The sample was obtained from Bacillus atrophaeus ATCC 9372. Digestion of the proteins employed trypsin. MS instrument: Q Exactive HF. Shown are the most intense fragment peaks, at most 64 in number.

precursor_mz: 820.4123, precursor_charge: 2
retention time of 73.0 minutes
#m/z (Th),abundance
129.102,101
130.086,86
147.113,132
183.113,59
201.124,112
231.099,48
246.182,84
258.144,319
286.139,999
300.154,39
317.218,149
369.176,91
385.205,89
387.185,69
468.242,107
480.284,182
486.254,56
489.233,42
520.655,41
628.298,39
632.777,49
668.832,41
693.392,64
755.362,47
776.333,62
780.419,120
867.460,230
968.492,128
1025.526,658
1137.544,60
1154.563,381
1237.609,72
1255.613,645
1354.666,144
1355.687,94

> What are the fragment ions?
y1-H2O (129.10), y1-NH3 (130.09), y1 (147.11), internal VT-H2O (183.11), internal VT (201.12), internal TE (231.10), y2 (246.18), a3 (258.14), b3 (286.14), y3 (317.22), b4 (385.21), internal VTEG (387.19), b5-H2O (468.24), y4 (480.28), b5 (486.25), y13-H2O²⁺ (668.83), y6 (693.39), b8-H2O (755.36), y7 (780.42), y8 (867.46), y9 (968.49), y10 (1025.53), y11-NH3 (1137.54), y11 (1154.56), y12-H2O (1237.61), y12 (1255.61), y13 (1354.67)

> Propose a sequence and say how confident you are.
DGIVTEGTSSNVYAVK (99%)

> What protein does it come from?
D-alanine aminotransferase (BATR1942_02460, A0ABN3Z7J8), residues 171 to 186.

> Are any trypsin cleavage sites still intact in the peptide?
None were missed.